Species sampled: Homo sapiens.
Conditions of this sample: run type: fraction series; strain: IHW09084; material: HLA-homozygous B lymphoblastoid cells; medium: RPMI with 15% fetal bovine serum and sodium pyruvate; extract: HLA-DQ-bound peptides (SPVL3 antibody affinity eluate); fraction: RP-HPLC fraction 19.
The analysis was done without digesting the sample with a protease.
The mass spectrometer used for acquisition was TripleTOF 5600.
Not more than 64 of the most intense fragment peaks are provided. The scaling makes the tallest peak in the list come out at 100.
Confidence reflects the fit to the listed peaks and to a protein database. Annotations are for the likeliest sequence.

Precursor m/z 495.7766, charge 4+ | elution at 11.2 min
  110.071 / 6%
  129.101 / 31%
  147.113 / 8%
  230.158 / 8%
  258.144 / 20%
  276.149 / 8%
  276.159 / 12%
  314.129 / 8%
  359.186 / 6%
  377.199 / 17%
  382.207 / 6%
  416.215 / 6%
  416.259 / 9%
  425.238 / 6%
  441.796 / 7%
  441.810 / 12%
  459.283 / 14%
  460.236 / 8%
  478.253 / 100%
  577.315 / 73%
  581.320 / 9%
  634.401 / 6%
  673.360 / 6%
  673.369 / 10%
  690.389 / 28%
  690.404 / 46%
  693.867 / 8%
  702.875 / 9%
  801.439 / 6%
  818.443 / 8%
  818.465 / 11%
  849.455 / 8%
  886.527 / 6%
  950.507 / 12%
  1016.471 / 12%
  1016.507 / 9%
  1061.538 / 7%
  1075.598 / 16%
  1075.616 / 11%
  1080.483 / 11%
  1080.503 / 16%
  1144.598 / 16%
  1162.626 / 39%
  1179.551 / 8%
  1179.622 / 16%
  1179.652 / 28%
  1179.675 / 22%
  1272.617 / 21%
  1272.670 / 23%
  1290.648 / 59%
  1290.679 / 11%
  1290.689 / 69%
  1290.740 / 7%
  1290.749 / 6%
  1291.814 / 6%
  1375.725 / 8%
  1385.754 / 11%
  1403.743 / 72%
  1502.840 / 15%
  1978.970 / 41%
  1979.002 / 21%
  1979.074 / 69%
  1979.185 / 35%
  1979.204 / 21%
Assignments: 147.113 = y1, 276.159 = y2, 377.199 = y3, 478.253 = y4, 577.315 = y5, 690.404 = y6, 818.465 = y7, 1075.598 = b9, 1162.626 = b10, 1290.679 = b11, 1403.743 = b12, 1502.840 = b13, 129.101 = y1-H2O, 258.144 = y2-H2O, 359.186 = y3-H2O, 460.236 = y4-H2O, 673.369 = y6-NH3, 801.439 = y7-NH3, 1144.598 = b10-H2O, 1272.670 = b11-H2O, 1385.754 = b12-H2O, 693.867 = b12-NH3++
Possible sequences:
  TKTTIRLM(+15.99)NSQLVTTEK - 99%
Calculated monoisotopic mass: 1979.0721 Da
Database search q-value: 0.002
Protein: Beta-galactoside alpha-2,6-sialyltransferase 1 (ST6GAL1, P15907)
Location: 225-241
Taxon: Homo sapiens
Precursor neutral mass: 1979.077 Da
Order not shown by the fragments: T1-N9